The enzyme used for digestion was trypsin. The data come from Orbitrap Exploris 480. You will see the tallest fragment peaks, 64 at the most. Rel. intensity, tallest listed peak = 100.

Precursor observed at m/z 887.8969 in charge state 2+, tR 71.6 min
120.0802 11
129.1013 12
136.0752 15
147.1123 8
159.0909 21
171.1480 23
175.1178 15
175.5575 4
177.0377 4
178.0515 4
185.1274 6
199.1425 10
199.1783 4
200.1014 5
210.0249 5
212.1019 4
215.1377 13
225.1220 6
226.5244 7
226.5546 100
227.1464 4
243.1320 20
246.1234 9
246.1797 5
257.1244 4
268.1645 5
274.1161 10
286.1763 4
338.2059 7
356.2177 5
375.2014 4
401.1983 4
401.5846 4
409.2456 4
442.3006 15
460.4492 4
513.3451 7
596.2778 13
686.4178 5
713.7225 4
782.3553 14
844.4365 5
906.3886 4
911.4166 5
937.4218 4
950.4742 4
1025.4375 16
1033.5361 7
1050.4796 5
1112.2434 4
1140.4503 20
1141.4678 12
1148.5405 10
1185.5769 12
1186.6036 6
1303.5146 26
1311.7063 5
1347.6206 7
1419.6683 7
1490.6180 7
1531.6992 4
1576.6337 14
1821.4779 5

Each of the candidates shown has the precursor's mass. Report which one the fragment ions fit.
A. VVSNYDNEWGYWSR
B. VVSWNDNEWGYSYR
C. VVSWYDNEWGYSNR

Choose C, VVSWYDNEWGYSNR. Series b and y, matched ions: 4 for A, 5 for B and 10 for C.

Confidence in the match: 99%
Interpreted peaks: immonium Y (136.0752), immonium W (159.0909), a2+ (171.1480), y1+ (175.1178), b2+ (199.1425), b3-H2O+ (268.1645), b3+ (286.1763), y5+ (596.2778), y6+ (782.3553), y7+ (911.4166), y8+ (1025.4375), y9+ (1140.4503), y10+ (1303.5146), y12+ (1576.6337)